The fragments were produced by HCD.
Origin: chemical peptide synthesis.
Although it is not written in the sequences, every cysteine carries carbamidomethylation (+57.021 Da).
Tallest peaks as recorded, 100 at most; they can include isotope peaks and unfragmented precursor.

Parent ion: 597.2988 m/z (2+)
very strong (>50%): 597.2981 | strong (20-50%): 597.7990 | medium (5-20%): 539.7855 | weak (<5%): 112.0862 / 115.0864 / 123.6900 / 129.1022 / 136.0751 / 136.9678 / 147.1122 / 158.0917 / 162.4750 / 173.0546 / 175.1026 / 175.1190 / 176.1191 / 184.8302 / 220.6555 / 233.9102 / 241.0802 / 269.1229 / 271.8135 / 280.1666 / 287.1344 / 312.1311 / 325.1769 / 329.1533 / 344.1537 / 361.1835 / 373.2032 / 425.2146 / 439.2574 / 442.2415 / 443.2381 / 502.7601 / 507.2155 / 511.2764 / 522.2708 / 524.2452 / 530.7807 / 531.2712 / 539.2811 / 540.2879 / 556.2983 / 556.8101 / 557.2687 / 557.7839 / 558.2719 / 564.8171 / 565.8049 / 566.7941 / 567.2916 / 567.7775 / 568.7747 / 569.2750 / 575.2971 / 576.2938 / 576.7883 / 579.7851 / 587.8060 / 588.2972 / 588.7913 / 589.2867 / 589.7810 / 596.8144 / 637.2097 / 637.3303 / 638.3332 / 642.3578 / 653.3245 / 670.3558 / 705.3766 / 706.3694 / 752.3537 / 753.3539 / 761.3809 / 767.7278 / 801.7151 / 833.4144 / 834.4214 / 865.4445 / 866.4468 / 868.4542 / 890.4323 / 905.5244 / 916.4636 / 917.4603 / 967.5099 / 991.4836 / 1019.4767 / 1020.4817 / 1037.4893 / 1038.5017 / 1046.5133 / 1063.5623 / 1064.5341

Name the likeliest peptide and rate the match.
DGRLDIYGER, confident

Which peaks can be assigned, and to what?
{"112.09": "imm(R-NH3)", "136.08": "imm(Y)", "158.09": "y1-NH3", "173.05": "b2", "175.12": "y1", "287.13": "y2-NH3", "312.13": "b3-NH3", "329.15": "b3", "344.15": "y3-NH3", "361.18": "y3", "425.21": "b4-NH3", "442.24": "b4", "502.76": "y8-NH3 2+", "507.22": "y4-NH3", "511.28": "y8 2+", "524.25": "y4", "530.78": "y9-H2O 2+", "531.27": "y9-NH3 2+", "539.79": "y9 2+", "540.29": "y9 2+ M+1", "557.27": "b5", "558.27": "b5 M+1", "588.30": "precursor-H2O 2+", "588.79": "precursor-NH3 2+", "597.30": "precursor 2+", "597.80": "precursor 2+ M+1", "637.33": "y5", "638.33": "y5 M+1", "642.36": "a6", "653.32": "b6-NH3", "670.36": "b6", "752.35": "y6", "753.35": "y6 M+1", "833.41": "b7", "834.42": "b7 M+1", "865.44": "y7", "866.45": "y7 M+1", "890.43": "b8", "991.48": "a9", "1019.48": "b9", "1020.48": "b9 M+1"}

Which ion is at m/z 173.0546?
m/z 173.0546: b2, the first 2 residues (DG), charge 1+.